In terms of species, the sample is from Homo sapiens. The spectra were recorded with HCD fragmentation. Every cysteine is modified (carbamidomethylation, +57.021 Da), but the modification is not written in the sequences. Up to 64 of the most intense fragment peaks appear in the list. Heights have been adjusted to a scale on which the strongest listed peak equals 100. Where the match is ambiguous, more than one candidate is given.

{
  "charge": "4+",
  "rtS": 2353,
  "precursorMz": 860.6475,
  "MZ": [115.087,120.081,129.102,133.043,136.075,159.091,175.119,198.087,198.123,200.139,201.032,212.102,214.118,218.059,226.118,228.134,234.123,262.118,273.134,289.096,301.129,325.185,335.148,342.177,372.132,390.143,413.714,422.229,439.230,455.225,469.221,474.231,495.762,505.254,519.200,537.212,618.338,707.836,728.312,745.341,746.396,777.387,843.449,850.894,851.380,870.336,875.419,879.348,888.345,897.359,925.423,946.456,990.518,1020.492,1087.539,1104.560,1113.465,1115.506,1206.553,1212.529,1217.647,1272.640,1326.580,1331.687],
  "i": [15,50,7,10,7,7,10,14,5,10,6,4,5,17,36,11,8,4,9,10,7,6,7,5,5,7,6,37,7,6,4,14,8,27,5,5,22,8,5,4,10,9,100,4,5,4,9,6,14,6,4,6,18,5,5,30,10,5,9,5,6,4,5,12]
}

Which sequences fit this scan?
GCATFCSLPNDKEGSCPQVNINFPQLGLCR
Match confidence: near certain, 99%
Alternatives: n/a

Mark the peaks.
175.119 -> y1; 335.148 -> y2; 505.254 -> y4; 618.338 -> y5; 746.396 -> y6; 843.449 -> y7; 422.229 -> y7(2+); 990.518 -> y8; 495.762 -> y8(2+); 1104.560 -> y9; 1217.647 -> y10; 1331.687 -> y11; 218.059 -> b2; 289.096 -> b3; 390.143 -> b4; 537.212 -> b5; 897.359 -> b8; 413.714 -> y7-17(2+); 1087.539 -> y9-17; 372.132 -> b4-18; 519.200 -> b5-18; 879.348 -> b8-18; 198.123 -> int PQ-28; 200.139 -> int QV-28; 212.102 -> int PN; 214.118 -> int VN; 226.118 -> int PQ; 228.134 -> int QV; 234.123 -> int NF-28; 262.118 -> int NF; 325.185 -> int LPN; 342.177 -> int QVN; 439.230 -> int PQVN; 455.225 -> int PNDK; 120.081 -> imm(F); 133.043 -> imm(C(cam))

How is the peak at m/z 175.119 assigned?
The ion y1 gives the peak at m/z 175.119; it corresponds to the last residue (R), charge 1+.